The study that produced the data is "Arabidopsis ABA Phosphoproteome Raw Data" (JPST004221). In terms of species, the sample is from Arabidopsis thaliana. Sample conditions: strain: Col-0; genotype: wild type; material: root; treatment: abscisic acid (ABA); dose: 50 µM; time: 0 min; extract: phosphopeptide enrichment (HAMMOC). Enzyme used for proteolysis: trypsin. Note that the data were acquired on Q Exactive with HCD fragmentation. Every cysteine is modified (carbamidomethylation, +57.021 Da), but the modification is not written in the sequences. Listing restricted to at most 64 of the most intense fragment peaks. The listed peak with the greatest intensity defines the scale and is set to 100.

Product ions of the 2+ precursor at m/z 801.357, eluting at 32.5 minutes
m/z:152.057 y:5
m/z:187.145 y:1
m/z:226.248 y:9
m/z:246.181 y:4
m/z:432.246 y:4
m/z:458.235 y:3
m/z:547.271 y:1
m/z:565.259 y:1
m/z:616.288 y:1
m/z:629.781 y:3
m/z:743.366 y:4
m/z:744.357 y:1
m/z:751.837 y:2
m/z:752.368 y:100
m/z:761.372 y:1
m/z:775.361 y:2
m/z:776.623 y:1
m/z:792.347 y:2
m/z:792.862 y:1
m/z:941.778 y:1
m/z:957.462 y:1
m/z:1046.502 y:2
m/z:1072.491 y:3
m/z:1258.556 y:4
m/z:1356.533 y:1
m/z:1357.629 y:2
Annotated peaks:
| m/z | ion |
|---|---|
| 246.181 | y2 +VK |
| 432.246 | y4 +GE |
| 547.271 | y5 +D |
| 458.235 | b4 |
| 775.361 | b7 +TSE |
| 1356.533 | b12 |
| 616.288 | y6-H3PO4 |
| 1046.502 | y10-H3PO4 |
| 957.462 | b9-H3PO4 |
| 1072.491 | b10-H3PO4 |
| 565.259 | b11-H3PO4^2 |
| 1258.556 | b12-H3PO4 |
| 629.781 | b12-H3PO4^2 |
| 1357.629 | b13-H3PO4 |
| 752.368 | parent-H3PO4^2 |
| 792.347 | parent-H2O^2 |
Best match: RVSDTSELS(+79.97)DGEVK
Match confidence: 98%
Bond coverage: 5 of 13 | Precursor neutral mass: 1600.699 Da